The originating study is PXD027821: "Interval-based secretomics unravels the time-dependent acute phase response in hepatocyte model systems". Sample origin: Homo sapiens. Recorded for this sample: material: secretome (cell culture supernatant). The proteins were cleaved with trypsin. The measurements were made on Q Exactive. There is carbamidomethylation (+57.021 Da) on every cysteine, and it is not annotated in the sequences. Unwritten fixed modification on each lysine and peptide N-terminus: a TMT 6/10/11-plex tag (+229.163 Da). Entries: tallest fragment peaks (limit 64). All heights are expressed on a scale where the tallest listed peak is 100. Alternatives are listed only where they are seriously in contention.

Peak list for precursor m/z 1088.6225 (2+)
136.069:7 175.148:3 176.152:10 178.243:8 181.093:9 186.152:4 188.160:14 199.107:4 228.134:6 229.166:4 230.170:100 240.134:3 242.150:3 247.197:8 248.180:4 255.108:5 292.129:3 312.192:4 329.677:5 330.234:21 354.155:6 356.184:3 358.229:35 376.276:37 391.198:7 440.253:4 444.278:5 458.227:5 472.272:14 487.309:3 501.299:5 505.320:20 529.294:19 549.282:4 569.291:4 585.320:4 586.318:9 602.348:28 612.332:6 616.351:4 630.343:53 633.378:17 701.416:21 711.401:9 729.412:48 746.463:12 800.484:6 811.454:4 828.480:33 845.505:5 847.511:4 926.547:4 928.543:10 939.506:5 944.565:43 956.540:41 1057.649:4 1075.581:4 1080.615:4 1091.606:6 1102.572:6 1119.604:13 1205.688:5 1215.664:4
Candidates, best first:
- QNGTVVQYLPTLQEK, 99%
Precursor error: -0.0 ppm
Explained intensity: 84%
Bond coverage: 14 of 14
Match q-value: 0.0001
Protein's organism: Homo sapiens
Measured neutral mass: 2175.230 Da
Stretches of unproven order: none
Fragment matches:
136.069 7 ?
175.148 3 ?
176.152 10 ?
178.243 8 ?
181.093 9 ?
186.152 4 ?
188.160 14 ?
199.107 4 int(PT)
228.134 6 int(VQ)
229.166 4 ?
230.170 100 tag ion
240.134 3 ?
242.150 3 int(LQ)
247.197 8 ?
248.180 4 ?
255.108 5 ?
292.129 3 int(QY)
312.192 4 int(LPT)
329.677 5 ?
330.234 21 a1
354.155 6 ?
356.184 3 ?
358.229 35 b1
376.276 37 y1
391.198 7 int(VQY)
440.253 4 int(PTLQ)
444.278 5 a2
458.227 5 ?
472.272 14 b2
487.309 3 y2-H2O
501.299 5 a3
505.320 20 y2
529.294 19 b3
549.282 4 ?
569.291 4 int(PTLQE)
585.320 4 ?
586.318 9 ?
602.348 28 y8-NH3++
612.332 6 b4-H2O
616.351 4 y3-NH3
630.343 53 b4
633.378 17 y3
701.416 21 a5
711.401 9 b5-H2O
729.412 48 b5
746.463 12 y4
800.484 6 a6
811.454 4 b6-NH3
828.480 33 b6
845.505 5 ?
847.511 4 y5
926.547 4 y6-H2O
928.543 10 a7
939.506 5 b7-NH3
944.565 43 y6
956.540 41 b7
1057.649 4 y7
1075.581 4 ?
1080.615 4 ?
1091.606 6 a8
1102.572 6 b8-NH3
1119.604 13 b8
1205.688 5 ?
1215.664 4 b9-NH3